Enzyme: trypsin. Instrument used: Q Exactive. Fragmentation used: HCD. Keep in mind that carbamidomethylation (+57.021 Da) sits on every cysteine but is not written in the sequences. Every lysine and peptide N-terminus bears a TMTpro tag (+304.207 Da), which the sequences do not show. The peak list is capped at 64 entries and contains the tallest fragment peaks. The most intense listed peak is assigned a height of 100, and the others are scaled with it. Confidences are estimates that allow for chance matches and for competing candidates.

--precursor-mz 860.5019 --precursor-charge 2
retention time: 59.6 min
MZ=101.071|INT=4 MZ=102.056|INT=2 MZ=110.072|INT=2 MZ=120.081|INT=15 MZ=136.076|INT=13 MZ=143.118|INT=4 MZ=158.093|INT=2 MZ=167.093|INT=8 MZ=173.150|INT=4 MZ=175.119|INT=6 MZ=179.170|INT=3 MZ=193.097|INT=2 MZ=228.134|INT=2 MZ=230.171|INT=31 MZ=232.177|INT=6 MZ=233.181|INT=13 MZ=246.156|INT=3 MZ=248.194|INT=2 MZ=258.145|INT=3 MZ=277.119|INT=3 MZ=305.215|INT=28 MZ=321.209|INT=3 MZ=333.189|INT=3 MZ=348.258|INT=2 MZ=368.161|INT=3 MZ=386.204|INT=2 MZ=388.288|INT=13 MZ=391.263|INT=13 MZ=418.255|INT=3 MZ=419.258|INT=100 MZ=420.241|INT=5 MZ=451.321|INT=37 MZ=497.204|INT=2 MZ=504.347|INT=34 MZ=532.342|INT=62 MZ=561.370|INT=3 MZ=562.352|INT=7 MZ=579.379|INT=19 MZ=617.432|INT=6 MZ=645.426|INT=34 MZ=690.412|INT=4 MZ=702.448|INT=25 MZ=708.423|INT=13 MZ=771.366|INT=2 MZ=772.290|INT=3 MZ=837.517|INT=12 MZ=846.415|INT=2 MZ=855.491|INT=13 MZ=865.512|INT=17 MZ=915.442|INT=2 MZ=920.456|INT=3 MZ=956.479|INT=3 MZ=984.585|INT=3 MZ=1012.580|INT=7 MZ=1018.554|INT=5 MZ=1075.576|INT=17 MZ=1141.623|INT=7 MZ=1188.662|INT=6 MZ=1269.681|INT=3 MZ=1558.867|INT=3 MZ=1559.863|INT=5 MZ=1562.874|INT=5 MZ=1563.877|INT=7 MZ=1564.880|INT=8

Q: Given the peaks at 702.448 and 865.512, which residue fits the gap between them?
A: The difference is 163.064, which corresponds to tyrosine (Y), residue mass 163.063.

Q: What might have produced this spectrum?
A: NIIGYFEQK (confident, 99%)

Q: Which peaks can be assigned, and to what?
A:
* 101.071 = immonium Q
* 102.056 = immonium E
* 120.081 = immonium F
* 136.076 = immonium Y
* 277.119 = int. FE
* 305.215 = tag ion
* 368.161 = int. GYF
* 391.263 = a_1
* 419.258 = b_1
* 451.321 = y_1
* 497.204 = int. GYFE
* 504.347 = a_2
* 532.342 = b_2
* 561.370 = y_2-H2O
* 562.352 = y_2-NH3
* 579.379 = y_2
* 617.432 = a_3
* 645.426 = b_3
* 690.412 = y_3-H2O
* 702.448 = b_4
* 708.423 = y_3
* 837.517 = a_5
* 855.491 = y_4
* 865.512 = b_5
* 984.585 = a_6
* 1012.580 = b_6
* 1018.554 = y_5
* 1075.576 = y_6
* 1141.623 = b_7
* 1188.662 = y_7
* 1269.681 = b_8

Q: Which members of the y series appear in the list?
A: y1, y2, y3, y4, y5, y6 and y7.

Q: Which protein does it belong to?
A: Endoplasmic reticulum resident protein 44 (ERP44, Q9BS26), residues 162 to 170.